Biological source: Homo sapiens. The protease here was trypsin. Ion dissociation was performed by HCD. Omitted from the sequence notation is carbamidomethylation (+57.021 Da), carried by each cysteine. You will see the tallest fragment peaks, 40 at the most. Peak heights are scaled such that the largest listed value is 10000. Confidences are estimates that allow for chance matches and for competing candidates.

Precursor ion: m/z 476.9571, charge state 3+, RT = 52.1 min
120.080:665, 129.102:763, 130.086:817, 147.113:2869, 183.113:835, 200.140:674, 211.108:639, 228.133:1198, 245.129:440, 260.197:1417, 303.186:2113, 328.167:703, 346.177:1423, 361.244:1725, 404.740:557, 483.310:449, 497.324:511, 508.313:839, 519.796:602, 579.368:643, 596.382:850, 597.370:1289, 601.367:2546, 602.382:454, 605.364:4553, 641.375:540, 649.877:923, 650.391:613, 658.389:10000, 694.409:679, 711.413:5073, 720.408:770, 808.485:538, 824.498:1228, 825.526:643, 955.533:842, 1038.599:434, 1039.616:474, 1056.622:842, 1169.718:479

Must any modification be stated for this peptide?
No, nothing to report.

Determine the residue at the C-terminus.
Lysine (K)

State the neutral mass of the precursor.
1427.849 Da, found by subtracting 1.00728 from the m/z and multiplying the difference by 3.

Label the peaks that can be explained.
y1 +K = 147.113; y2 +I = 260.197; y3 +T = 361.244; y4 +F = 508.313; y5 +P = 605.364; y5++ = 303.186; y10++ = 601.367; y11++ +N = 658.389; b2 +IN = 228.133; b5 +IRV = 596.382; b7 +LD = 824.498; y1-H2O = 129.102; y1-NH3 = 130.086; y11-NH3++ = 649.877; b2-NH3 = 211.108; a2 = 200.140; internal-PF = 245.129; internal-PFT-H2O = 328.167; internal-PFT = 346.177; imm. F = 120.080

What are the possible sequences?
INIRVLDPFTIK (98%)

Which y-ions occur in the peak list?
y1, y2, y3, y4, y5, y10 and y11.

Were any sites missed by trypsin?
The missed-cleavage count is 1, with no cut after R4.

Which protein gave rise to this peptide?
Transketolase (TKT, P29401), residues 527 to 538.

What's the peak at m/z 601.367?
The annotation at m/z 601.367 is y10++, which stands for the last 10 residues (IRVLDPFTIK), charge 2+.